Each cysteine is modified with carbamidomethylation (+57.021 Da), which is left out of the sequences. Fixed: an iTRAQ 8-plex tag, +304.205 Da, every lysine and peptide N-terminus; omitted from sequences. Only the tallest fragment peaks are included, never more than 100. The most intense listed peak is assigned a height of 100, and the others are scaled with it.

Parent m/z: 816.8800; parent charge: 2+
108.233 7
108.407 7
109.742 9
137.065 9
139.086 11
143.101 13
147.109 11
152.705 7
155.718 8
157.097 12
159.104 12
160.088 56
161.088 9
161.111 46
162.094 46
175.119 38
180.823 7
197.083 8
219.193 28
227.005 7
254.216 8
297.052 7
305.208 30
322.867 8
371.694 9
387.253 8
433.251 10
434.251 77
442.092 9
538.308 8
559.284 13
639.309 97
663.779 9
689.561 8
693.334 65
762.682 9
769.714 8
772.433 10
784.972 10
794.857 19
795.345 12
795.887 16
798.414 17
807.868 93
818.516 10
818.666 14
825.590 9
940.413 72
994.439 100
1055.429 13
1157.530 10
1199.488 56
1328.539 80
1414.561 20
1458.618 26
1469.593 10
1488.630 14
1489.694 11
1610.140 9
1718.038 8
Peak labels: [(175.119, "y1"), (639.309, "y5"), (940.413, "y7"), (1055.429, "y8"), (1199.488, "y10"), (434.251, "b1"), (693.334, "b4"), (994.439, "b6"), (1458.618, "b10"), (807.868, "p-H2O^2")]
Leading candidate: EGSDWDYTAER [90%]
PTMs: only the fixed ones
Molecular formula: C63[13C]7H101N18[15N]O26
Calculated monoisotopic mass: 1631.7370 Da
Mass error: +5.1 ppm
Matched intensity: 46%
Bonds covered: 5 of 10
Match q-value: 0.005
Protein's organism: Phaeodactylum tricornutum
Measured neutral mass: 1631.745 Da
Stretches of unproven order: G2-S3, W5-D6, Y7-E10

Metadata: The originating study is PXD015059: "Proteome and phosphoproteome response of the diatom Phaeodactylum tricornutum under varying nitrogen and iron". The specimen is from Phaeodactylum tricornutum. The sample: material: cells. Proteins were cut into peptides with trypsin. The spectra were recorded on LTQ Orbitrap Velos.